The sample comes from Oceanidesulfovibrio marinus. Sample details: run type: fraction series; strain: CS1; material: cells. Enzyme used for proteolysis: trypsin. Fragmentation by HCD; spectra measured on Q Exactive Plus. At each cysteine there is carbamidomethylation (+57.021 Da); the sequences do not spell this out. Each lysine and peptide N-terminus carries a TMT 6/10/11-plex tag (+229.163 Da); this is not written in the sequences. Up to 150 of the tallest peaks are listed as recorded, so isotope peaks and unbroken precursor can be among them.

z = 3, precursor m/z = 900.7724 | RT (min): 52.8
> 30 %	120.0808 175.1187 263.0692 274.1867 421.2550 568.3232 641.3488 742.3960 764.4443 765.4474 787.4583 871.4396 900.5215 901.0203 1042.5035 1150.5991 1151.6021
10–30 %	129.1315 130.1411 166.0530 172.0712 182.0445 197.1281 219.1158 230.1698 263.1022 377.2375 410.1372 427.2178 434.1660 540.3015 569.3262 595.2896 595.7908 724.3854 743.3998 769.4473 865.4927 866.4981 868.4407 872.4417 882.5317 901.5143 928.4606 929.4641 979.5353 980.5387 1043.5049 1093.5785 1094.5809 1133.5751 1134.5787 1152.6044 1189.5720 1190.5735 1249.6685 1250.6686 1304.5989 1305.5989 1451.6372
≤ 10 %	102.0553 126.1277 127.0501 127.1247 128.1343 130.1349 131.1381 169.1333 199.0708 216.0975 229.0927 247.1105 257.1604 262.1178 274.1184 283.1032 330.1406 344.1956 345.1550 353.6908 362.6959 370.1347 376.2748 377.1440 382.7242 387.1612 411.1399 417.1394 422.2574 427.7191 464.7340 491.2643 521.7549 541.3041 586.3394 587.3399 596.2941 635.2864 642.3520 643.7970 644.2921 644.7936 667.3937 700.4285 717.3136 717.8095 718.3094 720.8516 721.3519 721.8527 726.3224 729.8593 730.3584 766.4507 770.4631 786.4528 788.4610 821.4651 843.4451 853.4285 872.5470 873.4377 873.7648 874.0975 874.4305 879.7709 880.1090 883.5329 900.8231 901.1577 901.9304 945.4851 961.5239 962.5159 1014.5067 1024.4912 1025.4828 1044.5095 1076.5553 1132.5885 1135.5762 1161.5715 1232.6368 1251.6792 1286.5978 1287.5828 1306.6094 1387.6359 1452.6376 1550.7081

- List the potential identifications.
  1. FYTTEGNFDM[Oxidation]VGNNTPVFFVR [99%]

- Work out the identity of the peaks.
  102.06 is Imm-E; 120.08 is Imm-F; 126.13 is tag reporter; 127.12 is tag reporter; 128.13 is tag reporter; 129.13 is tag reporter; 130.13 is tag reporter; 130.14 is tag reporter; 131.14 is tag reporter; 169.13 is int(PV-CO); 172.07 is int(GN); 175.12 is y1; 197.13 is int(PV); 216.10 is int(NT); 219.12 is int(M[Oxidation]V-CO); 229.09 is int(NN); 230.17 is intact tag; 247.11 is int(M[Oxidation]V); 257.16 is y2-NH3; 262.12 is int(NF); 263.07 is int(DM[Oxidation]); 263.10 is int(FD); 274.19 is y2; 330.14 is int(NNT); 344.20 is int(PVF); 377.14 is int(NFD); 377.24 is b1; 382.72 is y6 2+; 387.16 is int(GNNT); 410.14 is int(FDM[Oxidation]); 411.14 is int(FDM[Oxidation]) M+1; 421.26 is y3; 422.26 is y3 M+1; 434.17 is int(GNFD); 491.26 is int(PVFF); 540.30 is b2; 541.30 is b2 M+1; 568.32 is y4; 569.33 is y4 M+1; 641.35 is b3; 642.35 is b3 M+1; 667.39 is y5; 724.39 is b4-H2O; 742.40 is b4; 743.40 is b4 M+1; 764.44 is y6; 765.45 is y6 M+1; 766.45 is y6 M+2; 843.45 is a5; 853.43 is b5-H2O; 865.49 is y7; 866.50 is y7 M+1; 871.44 is b5; 872.44 is b5 M+1; 873.44 is b5 M+2; 928.46 is b6; 929.46 is b6 M+1; 961.52 is y8-H2O; 962.52 is y8-NH3; 979.54 is y8; 980.54 is y8 M+1; 1014.51 is a7; 1024.49 is b7-H2O; 1025.48 is b7-NH3; 1042.50 is b7; 1043.50 is b7 M+1; 1044.51 is b7 M+2; 1076.56 is y9-NH3; 1093.58 is y9; 1094.58 is y9 M+1; 1132.59 is y10-H2O; 1133.58 is y10-NH3; 1134.58 is y10-NH3 M+1; 1135.58 is y10-NH3 M+2; 1150.60 is y10; 1151.60 is y10 M+1; 1152.60 is y10 M+2; 1161.57 is a8; 1189.57 is b8; 1190.57 is b8 M+1; 1232.64 is y11-NH3; 1249.67 is y11; 1250.67 is y11 M+1; 1251.68 is y11 M+2; 1286.60 is b9-H2O; 1287.58 is b9-NH3; 1304.60 is b9; 1305.60 is b9 M+1; 1306.61 is b9 M+2; 1387.64 is b10-CH4SO; 1451.64 is b10; 1452.64 is b10 M+1; 1550.71 is b11

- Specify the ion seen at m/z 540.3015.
  For m/z 540.3015, the assignment is b2: the first 2 residues (FY), charge 1+.

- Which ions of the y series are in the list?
  y1, y2, y3, y4, y5, y6, y7, y8, y9, y10 and y11.